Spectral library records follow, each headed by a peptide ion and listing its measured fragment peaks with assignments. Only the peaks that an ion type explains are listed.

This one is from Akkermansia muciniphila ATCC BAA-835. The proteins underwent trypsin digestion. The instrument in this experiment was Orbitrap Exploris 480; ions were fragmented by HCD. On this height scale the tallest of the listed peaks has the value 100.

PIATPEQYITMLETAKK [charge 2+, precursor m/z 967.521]
129.102 25 y1-H2O
183.149 97 a2
211.144 72 b2
282.181 67 b3
355.163 12 int. PEQ
355.233 11 a4
365.218 32 b4-H2O
383.229 79 b4
447.292 12 y4
576.337 11 y5
689.422 23 y6
776.408 43 y13++
826.930 21 y14++
862.447 13 y15++
921.507 29 y8
958.518 23 p-H2O++
959.015 33 p-NH3++
1034.588 17 y9
1197.651 23 y10
1325.710 14 y11
1551.808 100 y13
1652.854 11 y14
1653.854 14 y14 M+1
1723.902 15 y15
Match confidence: high, 99%

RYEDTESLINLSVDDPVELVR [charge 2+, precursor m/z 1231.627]
157.108 1 y1-H2O
175.119 10 y1
326.172 1 int. PVE
387.271 5 y3
449.216 4 b3
547.213 1 b4-NH3
564.241 26 b4
695.404 2 y6-NH3
712.434 100 y6
794.329 5 b6
810.444 1 y7-NH3
827.462 25 y7
942.482 1 y8
994.458 1 b8
1107.530 3 b9
1128.586 1 y10
1221.582 1 b10
1222.616 6 p-H2O++
1223.116 24 p-NH3++
1241.676 1 y11
1334.657 2 b11
1355.722 2 y12
1468.793 1 y13
1635.792 10 b14
1668.933 2 y15
1669.940 2 y15 M+1
1733.813 1 b15-NH3
1750.822 26 b15
1899.012 4 y17
1900.007 5 y17 M+1
Match confidence: high, 99%